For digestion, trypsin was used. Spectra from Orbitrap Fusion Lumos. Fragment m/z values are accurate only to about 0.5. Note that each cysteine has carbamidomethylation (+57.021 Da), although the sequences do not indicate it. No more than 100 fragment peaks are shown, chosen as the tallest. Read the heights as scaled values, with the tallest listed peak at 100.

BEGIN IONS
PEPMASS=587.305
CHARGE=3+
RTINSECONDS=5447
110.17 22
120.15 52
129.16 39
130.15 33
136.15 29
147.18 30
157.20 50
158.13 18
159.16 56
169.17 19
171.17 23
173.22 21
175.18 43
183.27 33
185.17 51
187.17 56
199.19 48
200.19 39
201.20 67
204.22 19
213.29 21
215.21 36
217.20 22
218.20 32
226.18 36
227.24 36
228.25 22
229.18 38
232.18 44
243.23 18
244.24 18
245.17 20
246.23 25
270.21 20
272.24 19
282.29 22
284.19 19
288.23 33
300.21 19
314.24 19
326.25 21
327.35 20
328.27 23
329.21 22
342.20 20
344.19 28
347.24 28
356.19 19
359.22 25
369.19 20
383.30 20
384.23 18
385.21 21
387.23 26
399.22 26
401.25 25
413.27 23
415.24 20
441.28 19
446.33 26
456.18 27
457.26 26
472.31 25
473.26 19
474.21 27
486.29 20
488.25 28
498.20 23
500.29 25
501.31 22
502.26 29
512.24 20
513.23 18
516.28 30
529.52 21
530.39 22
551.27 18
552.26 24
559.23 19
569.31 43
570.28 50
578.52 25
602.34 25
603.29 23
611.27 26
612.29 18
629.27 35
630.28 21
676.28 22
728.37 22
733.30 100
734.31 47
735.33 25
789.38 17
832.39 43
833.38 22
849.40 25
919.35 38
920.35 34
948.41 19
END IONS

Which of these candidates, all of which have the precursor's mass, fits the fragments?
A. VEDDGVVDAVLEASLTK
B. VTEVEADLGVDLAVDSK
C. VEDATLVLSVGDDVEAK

Option C, VEDATLVLSVGDDVEAK. Ion types: b and y; matched: 4 for A, 4 for B and 14 for C.

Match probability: 99%
Assigned peaks: 147.18 -> y1, 218.20 -> y2, 347.24 -> y3, 446.33 -> y4, 676.28 -> y6, 733.30 -> y7, 832.39 -> y8, 919.35 -> y9, 229.18 -> b2, 344.19 -> b3, 415.24 -> b4, 516.28 -> b5, 629.27 -> b6, 728.37 -> b7, 498.20 -> b5-H2O, 611.27 -> b6-H2O, 488.25 -> a5, 734.31 -> y7 iso1, 833.38 -> y8 iso1